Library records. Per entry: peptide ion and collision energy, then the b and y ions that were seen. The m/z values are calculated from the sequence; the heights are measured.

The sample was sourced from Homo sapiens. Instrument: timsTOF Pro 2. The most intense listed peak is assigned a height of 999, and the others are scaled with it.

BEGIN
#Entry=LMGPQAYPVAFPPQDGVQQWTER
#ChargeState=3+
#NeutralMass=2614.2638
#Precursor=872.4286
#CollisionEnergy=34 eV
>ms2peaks
x=302.153, y=558, id=b3
x=304.162, y=441, id=y2
x=405.209, y=255, id=y3
x=502.251, y=206, id=y8++
x=598.302, y=519, id=b6
x=623.794, y=382, id=y10++
x=719.347, y=225, id=y5
x=720.847, y=999, id=y12++
x=761.365, y=98, id=b7
x=794.381, y=450, id=y13++
x=829.900, y=333, id=y14++
x=847.406, y=215, id=y6
x=927.960, y=215, id=y16++
x=957.486, y=255, id=b9
x=1009.492, y=343, id=y17++
x=1028.523, y=245, id=b10
x=1175.592, y=108, id=b11
x=1343.634, y=225, id=y11
END

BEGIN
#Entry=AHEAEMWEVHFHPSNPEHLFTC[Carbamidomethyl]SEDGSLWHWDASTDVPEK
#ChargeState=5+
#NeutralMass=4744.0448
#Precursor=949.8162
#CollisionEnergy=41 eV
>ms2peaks
x=276.155, y=59, id=y2
x=338.146, y=77, id=b3
x=373.208, y=297, id=y3
x=428.176, y=220, id=b7++
x=472.277, y=583, id=y4
x=538.226, y=262, id=b5
x=542.232, y=71, id=b9++
x=610.761, y=422, id=b10++
x=642.796, y=202, id=y11++
x=752.825, y=315, id=b12++
x=775.383, y=280, id=y7
x=792.378, y=161, id=y13++
x=835.894, y=321, id=y14++
x=846.420, y=143, id=y8
x=855.345, y=166, id=b7
x=901.889, y=125, id=b15++
x=921.918, y=125, id=y16++
x=950.415, y=999, id=b16++
x=984.388, y=155, id=b8
x=1014.937, y=71, id=b17++
x=1140.008, y=351, id=b19++
x=1147.527, y=137, id=y10
x=1160.495, y=345, id=y20++
END

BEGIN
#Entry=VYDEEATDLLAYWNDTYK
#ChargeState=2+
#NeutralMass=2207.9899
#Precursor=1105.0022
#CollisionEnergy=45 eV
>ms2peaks
x=411.224, y=180, id=y3
x=507.209, y=868, id=b4
x=636.251, y=377, id=b5
x=640.294, y=999, id=y5
x=707.288, y=835, id=b6
x=808.336, y=688, id=b7
x=826.373, y=197, id=y6
x=923.363, y=410, id=b8
x=989.436, y=950, id=y7
x=1036.447, y=557, id=b9
x=1060.473, y=164, id=y8
x=1149.531, y=164, id=b10
x=1173.557, y=344, id=y9
END

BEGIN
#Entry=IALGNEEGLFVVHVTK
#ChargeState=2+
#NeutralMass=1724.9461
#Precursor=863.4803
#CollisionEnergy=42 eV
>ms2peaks
x=248.160, y=611, id=y2
x=298.213, y=347, id=b3
x=347.229, y=999, id=y3
x=355.234, y=708, id=b4
x=469.277, y=180, id=b5
x=484.288, y=805, id=y4
x=583.356, y=777, id=y5
x=598.320, y=597, id=b6
x=682.425, y=278, id=y6
x=727.362, y=694, id=b7
x=784.384, y=333, id=b8
x=829.493, y=153, id=y7
x=897.468, y=694, id=b9
x=942.577, y=666, id=y8
x=1128.641, y=139, id=y10
x=1143.604, y=139, id=b11
END

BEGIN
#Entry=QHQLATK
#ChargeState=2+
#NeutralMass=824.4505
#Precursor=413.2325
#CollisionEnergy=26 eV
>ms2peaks
x=248.160, y=753, id=y2
x=266.125, y=999, id=b2
x=319.198, y=695, id=y3
x=394.183, y=709, id=b3
x=432.282, y=912, id=y4
x=507.267, y=724, id=b4
x=560.340, y=492, id=y5
x=578.305, y=825, id=b5
x=679.352, y=680, id=b6
x=697.399, y=145, id=y6
END

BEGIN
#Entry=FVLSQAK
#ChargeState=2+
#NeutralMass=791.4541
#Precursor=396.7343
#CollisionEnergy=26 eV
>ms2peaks
x=218.150, y=121, id=y2
x=247.144, y=171, id=b2
x=346.208, y=239, id=y3
x=433.241, y=420, id=y4
x=447.260, y=139, id=b4
x=546.325, y=999, id=y5
x=645.393, y=216, id=y6
END

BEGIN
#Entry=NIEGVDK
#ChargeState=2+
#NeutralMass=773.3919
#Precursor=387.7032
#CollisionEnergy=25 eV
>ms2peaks
x=262.140, y=355, id=y2
x=361.208, y=67, id=y3
x=414.198, y=188, id=b4
x=418.230, y=818, id=y4
x=547.272, y=999, id=y5
x=660.356, y=375, id=y6
END